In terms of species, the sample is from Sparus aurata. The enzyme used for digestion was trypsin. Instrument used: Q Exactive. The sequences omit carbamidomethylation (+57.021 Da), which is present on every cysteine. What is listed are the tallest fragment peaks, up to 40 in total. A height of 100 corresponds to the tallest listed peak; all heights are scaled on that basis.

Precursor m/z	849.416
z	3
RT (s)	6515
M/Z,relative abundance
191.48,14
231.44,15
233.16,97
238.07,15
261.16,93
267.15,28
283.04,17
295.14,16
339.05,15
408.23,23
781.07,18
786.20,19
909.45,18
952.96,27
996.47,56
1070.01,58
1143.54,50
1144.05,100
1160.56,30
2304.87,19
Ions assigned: 1160.56 y11, 909.45 y17^2, 952.96 y18^2 +S, 996.47 y19^2 +S, 1070.01 y20^2 +F, 1143.54 y21^2 +F, 261.16 b2 +IF, 408.23 b3 +F, 233.16 a2, 267.15 internal FF-CO, 295.14 internal FF, 1144.05 y21^2+i
Candidate sequences:
#1 IFFFSSTEAAERPEISTAGVCAR 0.90
Modified residues: only the fixed ones
Chemical formula: C112H172N30O36S
Bonds covered: 6 of 22
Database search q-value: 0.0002
Order taken from the database: I1-F2, T7-R12, P13-R23